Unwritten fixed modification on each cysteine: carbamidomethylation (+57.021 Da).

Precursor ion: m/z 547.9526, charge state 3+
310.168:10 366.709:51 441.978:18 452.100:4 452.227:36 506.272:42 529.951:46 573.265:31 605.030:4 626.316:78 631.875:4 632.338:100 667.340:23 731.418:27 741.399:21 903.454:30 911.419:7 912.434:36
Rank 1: KDQIFVGDISTQYK [fairly confident, 90%]
PTMs: none; Formula: C74H116N18O24; Theoretical neutral mass: 1640.8410 Da; Explained intensity: 48%; Backbone bonds with an ion: 4 of 13; Source protein: Voltage-dependent anion-selective channel protein (LOC104244534, A0A1U7YHH9); Position in protein: 48-61; Order taken from the database: K1-F5, G7-D8, S10-K14
Fragment matches:
| m/z | ion |
|---|---|
| 452.227 | b8++ |
| 626.316 | y5+ |
| 632.338 | b5+ |
| 731.418 | b6+ |
| 903.454 | b8+ |

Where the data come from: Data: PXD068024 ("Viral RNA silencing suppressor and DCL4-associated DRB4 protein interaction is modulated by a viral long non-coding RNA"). The biological source of the sample is Nicotiana benthamiana. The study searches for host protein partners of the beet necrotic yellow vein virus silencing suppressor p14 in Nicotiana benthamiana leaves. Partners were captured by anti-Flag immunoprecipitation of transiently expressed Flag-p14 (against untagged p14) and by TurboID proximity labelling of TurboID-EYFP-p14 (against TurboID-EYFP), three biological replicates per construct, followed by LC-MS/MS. The protease here was trypsin.